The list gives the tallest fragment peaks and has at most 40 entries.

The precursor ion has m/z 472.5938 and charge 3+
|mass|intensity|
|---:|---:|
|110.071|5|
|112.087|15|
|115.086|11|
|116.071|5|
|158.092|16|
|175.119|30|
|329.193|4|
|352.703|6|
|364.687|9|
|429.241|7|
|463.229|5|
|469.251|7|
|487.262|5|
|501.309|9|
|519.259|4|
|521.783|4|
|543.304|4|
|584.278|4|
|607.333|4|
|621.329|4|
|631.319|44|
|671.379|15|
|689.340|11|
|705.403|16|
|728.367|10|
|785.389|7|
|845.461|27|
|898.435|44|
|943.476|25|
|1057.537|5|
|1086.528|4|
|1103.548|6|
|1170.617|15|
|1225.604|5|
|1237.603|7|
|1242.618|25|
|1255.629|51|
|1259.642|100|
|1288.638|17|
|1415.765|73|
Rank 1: (tmtpro)-GRP(ox)GPP(ox)GSAGAR [0.75]; something else [0.25]
Precursor neutral mass: 1414.760 Da
Fragment assignments:
y_1	175.12
y_7	631.32
y_8	728.37
y_8^2	364.69
y_9	785.39
y_10	898.44
b_8^2	521.78
b_10	1170.62
b_11^2	621.33
y_1-NH3	158.09
y_11-NH3^2	519.26
b_2-NH3	501.31
b_4-NH3	671.38
parent	1415.77
imm(R-NH3)	112.09

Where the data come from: The sample is from Rattus norvegicus. Conditions of this sample: material: hippocampus; time: aged (70 weeks old at start); extract: phosphopeptide enrichment; tmt mix: ethanol gavage and water gavage rats; fraction: 11. The enzyme used for digestion was trypsin. The peptides were measured on Q Exactive HF.